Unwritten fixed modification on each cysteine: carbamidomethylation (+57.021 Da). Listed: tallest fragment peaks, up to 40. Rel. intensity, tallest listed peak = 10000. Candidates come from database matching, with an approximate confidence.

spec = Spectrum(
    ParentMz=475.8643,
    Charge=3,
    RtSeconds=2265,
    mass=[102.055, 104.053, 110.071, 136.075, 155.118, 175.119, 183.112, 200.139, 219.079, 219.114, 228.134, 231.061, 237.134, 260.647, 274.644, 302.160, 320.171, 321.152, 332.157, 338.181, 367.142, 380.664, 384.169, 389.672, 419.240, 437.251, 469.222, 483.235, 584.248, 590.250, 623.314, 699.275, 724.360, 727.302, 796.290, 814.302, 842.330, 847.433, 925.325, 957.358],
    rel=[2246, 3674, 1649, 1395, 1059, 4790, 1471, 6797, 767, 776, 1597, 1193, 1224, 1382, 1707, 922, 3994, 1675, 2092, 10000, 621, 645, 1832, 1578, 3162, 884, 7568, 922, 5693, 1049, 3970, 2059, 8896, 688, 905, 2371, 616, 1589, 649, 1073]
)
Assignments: y1+ = 175.119, y2+ = 338.181, y3+ = 469.222, y4+ = 584.248, y5+ = 699.275, y6+ = 814.302, b3+ = 384.169, b4+ = 483.235, b6+ = 727.302, b7+ = 842.330, b8+ = 957.358, y2-H2O+ = 320.171, y2-NH3+ = 321.152, y6-H2O+ = 796.290, y7-H2O+ = 925.325, b2-CH4SO+ = 183.112, b4-CH4SO+ = 419.240, a2+ = 219.114, internal DD = 231.061, internal VH = 237.134, imm. E = 102.055, imm. M = 104.053, imm. H = 110.071, imm. Y = 136.075
Peptide call: M[Oxidation]VHVEDDDMYR, probability 0.99
PTMs: oxidation on M1
Mass error: +0.7 ppm
Cleavages seen: 8 of 10
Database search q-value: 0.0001
Precursor neutral mass: 1424.571 Da

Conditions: The sample comes from Marchantia polymorpha. The proteins underwent trypsin digestion. Fragmentation: HCD; instrument: Q Exactive Plus.